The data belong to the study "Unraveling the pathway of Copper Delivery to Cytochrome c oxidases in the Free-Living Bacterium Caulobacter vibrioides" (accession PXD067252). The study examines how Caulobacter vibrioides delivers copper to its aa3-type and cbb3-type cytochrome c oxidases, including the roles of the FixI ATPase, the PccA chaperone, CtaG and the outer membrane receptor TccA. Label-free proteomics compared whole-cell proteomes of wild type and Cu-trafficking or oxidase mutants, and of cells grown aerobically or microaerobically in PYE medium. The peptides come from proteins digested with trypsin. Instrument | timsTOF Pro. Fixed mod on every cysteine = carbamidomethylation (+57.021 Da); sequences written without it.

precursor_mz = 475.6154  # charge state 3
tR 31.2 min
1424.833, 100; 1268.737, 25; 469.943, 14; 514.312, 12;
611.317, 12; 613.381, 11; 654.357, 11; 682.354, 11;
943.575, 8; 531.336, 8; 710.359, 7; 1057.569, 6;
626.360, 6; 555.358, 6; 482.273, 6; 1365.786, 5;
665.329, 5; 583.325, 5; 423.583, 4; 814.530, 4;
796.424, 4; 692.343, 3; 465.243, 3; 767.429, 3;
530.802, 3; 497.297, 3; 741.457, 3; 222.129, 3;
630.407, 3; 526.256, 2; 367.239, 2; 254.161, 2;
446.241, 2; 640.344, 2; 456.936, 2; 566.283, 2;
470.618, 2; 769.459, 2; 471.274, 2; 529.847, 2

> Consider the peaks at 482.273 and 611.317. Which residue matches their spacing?
The interval measures 129.044 and matches glutamate (E), residue mass 129.043.

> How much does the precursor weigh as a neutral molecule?
1423.824 Da [(m/z − 1.00728) × 3].

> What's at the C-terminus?
Arginine, i.e. R.

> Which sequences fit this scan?
RPLDEALVSLRR, 99%

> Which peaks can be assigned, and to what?
531.336 y4, 630.407 y5, 814.530 y7, 943.575 y8, 1268.737 y11, 423.583 y11 3+, 254.161 b2, 482.273 b4, 611.317 b5, 682.354 b6, 514.312 y4-NH3, 613.381 y5-NH3, 626.360 y11-NH3 2+, 465.243 b4-NH3, 665.329 b6-NH3, 583.325 a5, 654.357 a6, 469.943 precursor-NH3 3+, 1424.833 precursor, 526.256 PLDEA internal